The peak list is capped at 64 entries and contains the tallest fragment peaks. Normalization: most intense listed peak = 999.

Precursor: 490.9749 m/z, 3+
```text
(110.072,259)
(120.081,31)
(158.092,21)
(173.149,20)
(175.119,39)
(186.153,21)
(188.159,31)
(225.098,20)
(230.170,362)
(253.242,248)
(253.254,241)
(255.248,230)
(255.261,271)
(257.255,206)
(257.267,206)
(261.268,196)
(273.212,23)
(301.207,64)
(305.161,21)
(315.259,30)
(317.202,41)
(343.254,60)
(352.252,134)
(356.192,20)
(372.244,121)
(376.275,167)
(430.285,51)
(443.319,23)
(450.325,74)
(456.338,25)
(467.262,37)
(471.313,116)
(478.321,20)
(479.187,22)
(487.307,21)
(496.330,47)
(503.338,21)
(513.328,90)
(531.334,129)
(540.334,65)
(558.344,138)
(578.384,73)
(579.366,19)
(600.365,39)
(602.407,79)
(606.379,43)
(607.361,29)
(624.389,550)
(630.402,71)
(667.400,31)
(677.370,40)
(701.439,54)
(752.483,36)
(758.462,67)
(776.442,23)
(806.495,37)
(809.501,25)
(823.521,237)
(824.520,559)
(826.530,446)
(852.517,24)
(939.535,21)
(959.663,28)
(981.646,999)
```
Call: [TMT6plex]-SLTVAGISHK[TMT6plex]
Probability correct: 90%
Lower-ranked matches: none found
Elemental formula: C60[13C]8H117N15[15N]2O18
Precursor mass error: +3.9 ppm
Bond coverage: 8 of 9
From protein: glycine--tRNA ligase (KIW84_036266, A0A9D4Y4F8)
Species: Pisum sativum
Precursor neutral mass: 1469.903 Da
Peak annotations: 230.17 = tag ion | 110.07 = imm H | 376.28 = y1+ | 531.33 = b3+ | 602.41 = a4+ | 630.40 = b4+ | 758.46 = b6+ | 701.44 = b5+ | 430.29 = b2+ | 317.20 = b1+ | 600.37 = y3+ | 503.34 = a3+

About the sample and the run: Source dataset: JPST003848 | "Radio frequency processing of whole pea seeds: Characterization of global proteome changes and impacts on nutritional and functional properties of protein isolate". The sample was prepared from Lathyrus oleraceus subsp. oleraceus. Conditions of this sample: material: seed protein isolate. Protease for the digest: trypsin. The spectra were recorded on Q Exactive.